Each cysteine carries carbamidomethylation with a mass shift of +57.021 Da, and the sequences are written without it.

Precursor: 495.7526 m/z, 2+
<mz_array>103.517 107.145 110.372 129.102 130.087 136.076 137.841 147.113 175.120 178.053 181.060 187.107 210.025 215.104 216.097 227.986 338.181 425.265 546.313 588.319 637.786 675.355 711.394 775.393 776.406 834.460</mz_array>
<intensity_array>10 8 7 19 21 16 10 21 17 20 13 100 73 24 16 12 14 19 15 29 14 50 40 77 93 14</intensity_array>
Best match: DVTSYIHR
Reliability: high
Runners-up: none close
Modifications: none; Elemental formula: C43H67N13O14; Matched intensity: 48%; Bond coverage: 5 of 7; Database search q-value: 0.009; Taxon: Drosophila melanogaster; Measured neutral mass: 989.491 Da; Residues whose order the peaks leave open: D1-V2, I6-H7
Fragment assignments:
- y1, 175.120
- y3, 425.265
- y4, 588.319
- y5, 675.355
- y5++, 338.181
- y6, 776.406
- b2, 215.104
- a2, 187.107
- Y immonium, 136.076

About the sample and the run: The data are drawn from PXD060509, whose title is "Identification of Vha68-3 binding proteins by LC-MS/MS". The sample is from Drosophila melanogaster. Conditions of this sample: strain: S2 cell line; material: cells; extract: anti-HA immunoprecipitate, in-gel digest. Digested with trypsin. The peptides were measured on Orbitrap Fusion Lumos. Fragment peaks have been charge-reduced to 1+ wherever their charge could be determined.